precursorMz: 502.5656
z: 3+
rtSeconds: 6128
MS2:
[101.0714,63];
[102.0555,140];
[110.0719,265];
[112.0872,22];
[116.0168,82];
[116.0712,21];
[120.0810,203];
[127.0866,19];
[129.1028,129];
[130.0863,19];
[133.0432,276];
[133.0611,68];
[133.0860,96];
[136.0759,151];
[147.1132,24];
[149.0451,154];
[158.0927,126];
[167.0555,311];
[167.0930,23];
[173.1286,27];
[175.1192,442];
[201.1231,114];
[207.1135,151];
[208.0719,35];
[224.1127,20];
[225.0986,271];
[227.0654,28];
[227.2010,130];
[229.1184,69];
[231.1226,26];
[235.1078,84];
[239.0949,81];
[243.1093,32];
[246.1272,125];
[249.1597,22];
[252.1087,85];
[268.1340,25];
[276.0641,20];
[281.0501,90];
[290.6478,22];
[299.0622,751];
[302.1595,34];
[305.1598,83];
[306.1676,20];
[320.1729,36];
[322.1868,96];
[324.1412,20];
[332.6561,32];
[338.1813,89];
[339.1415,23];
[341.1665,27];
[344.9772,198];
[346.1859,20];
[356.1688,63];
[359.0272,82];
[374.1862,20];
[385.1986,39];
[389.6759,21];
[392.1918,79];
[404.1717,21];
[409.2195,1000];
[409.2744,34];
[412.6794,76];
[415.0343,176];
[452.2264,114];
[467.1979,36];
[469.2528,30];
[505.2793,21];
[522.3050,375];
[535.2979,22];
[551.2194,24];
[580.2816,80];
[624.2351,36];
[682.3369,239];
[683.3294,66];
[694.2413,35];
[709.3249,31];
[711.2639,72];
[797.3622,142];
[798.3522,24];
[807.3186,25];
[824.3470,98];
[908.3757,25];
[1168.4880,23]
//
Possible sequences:
1. ISHNQEDC(cam)ISFR (prob. 0.99)
Molecular formula: C62H96N20O22S
Calculated monoisotopic mass: 1504.6729 Da
Precursor error: +1.4 ppm
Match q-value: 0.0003
Protein match: Complement C3 (C3, A0A8C0NYP3)
Protein positions: 1501-1512
Organism: Canis lupus
Order not shown by the fragments: I1-S2
What each peak is:
* 409.22 = y3
* 175.12 = y1
* 522.31 = y4
* 133.04 = immonium C(cam)
* 225.10 = internal SH
* 110.07 = immonium H
* 682.34 = y5
* 120.08 = immonium F
* 207.11 = internal SF-CO
* 797.36 = y6
* 102.06 = immonium E
* 158.09 = y1-NH3
* 201.12 = b2
* 452.23 = b4
* 824.35 = b7
* 322.19 = y2
* 338.18 = b3
* 252.11 = internal HN
* 235.11 = internal SF
* 305.16 = y2-NH3
* 580.28 = b5
* 392.19 = y3-NH3
* 412.68 = b7++
* 101.07 = immonium Q
* 320.17 = b3-H2O
* 467.20 = internal SHNQ
* 243.11 = internal NQ
* 709.32 = b6
* 173.13 = a2
* 908.38 = y7-H2O
* 807.32 = b7-NH3
* 339.14 = internal SHN
* 1168.49 = y9
* 290.65 = b5++
* 112.09 = immonium R-NH3
* 505.28 = y4-NH3
* 404.17 = b7-NH3++
* 276.06 = internal DC(cam)
* 224.11 = internal HN-CO

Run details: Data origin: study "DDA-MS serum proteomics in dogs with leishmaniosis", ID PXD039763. In terms of species, the sample is from Canis lupus familiaris. Recorded for this sample: material: serum; extract: SCX elution 100 mM NH4HCO3. The peptides come from proteins digested with trypsin. The data come from Q Exactive.